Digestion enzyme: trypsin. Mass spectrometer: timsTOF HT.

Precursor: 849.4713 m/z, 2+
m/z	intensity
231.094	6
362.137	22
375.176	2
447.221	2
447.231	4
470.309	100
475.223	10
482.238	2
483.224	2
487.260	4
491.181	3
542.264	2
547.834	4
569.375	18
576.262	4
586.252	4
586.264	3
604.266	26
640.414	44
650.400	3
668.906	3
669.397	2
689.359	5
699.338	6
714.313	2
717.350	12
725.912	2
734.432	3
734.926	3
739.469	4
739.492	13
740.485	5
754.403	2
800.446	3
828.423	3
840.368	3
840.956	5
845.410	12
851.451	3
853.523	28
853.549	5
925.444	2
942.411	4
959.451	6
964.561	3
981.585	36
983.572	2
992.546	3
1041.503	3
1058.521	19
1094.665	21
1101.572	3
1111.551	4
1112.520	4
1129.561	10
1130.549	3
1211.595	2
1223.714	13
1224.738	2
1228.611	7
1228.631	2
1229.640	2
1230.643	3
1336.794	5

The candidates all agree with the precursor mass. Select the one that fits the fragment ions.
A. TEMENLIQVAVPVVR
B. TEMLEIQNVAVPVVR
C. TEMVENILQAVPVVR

Best fit: B

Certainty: 0.99
Peaks accounted for: 231.094 (b2); 362.137 (b3); 447.231 (a4); 470.309 (y4); 475.223 (b4); 487.260 (int(MLEI)); 547.834 (y10++); 569.375 (y5); 586.252 (b5-H2O); 604.266 (b5); 640.414 (y6); 668.906 (y12++); 689.359 (a6); 699.338 (b6-H2O); 717.350 (b6); 725.912 (y13-NH3++); 734.432 (y13++); 739.492 (y7); 840.956 (parent-NH3++); 845.410 (b7); 853.523 (y8); 942.411 (b8-NH3); 959.451 (b8); 964.561 (y9-NH3); 981.585 (y9); 1041.503 (b9-NH3); 1058.521 (b9); 1094.665 (y10); 1111.551 (b10-H2O); 1112.520 (b10-NH3); 1129.561 (b10); 1211.595 (b11-NH3); 1223.714 (y11); 1228.631 (b11); 1229.640 (b11 iso1); 1230.643 (b11 iso2); 1336.794 (y12)